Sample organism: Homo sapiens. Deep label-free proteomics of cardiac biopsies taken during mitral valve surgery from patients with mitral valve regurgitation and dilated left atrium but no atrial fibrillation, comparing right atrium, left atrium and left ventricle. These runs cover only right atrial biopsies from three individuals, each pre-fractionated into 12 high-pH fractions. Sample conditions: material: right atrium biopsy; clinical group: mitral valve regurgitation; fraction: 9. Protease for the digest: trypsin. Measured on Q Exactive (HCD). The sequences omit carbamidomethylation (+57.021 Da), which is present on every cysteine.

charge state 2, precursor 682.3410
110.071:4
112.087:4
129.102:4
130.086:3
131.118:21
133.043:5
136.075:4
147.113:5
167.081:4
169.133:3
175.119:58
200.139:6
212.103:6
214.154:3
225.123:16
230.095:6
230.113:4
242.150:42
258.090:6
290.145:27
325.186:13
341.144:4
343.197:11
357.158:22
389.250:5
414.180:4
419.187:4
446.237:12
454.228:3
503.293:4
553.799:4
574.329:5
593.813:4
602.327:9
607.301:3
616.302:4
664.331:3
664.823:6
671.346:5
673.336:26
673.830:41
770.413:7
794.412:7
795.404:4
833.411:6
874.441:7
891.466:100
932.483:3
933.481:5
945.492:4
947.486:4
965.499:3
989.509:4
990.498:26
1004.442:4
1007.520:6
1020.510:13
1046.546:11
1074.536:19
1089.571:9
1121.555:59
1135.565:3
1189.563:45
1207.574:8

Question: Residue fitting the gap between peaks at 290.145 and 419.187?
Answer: Between the peaks lies a gap of 129.042, matching glutamate (E), for which the residue mass is 129.043.

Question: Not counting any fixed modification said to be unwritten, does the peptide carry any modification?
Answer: No, nothing to report.

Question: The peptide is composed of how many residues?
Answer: Residue count: 11.

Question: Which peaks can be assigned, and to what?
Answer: y1 +R = 175.12; y2 +D = 290.15; y3 +E = 419.19; y8 = 1007.52; y9++ +V = 553.80; y10++ +P = 602.33; b2 +CP = 258.09; b3 +V = 357.16; b4 +G = 414.18; b8 = 945.49; b9 +E = 1074.54; b10 +D = 1189.56; y5-NH3 = 671.35; y6-NH3 = 770.41; y7-NH3 = 933.48; y8-H2O = 989.51; y8-NH3 = 990.50; y9-NH3 = 1089.57; y10-NH3++ = 593.81; a1 = 133.04; a2 = 230.10; a9 = 1046.55; prec-H2O++ = 673.34; prec-NH3++ = 673.83; imm(R-NH3) = 112.09; imm(Y) = 136.08

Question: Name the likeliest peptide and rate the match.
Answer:
- CPVGYVLREDR, confident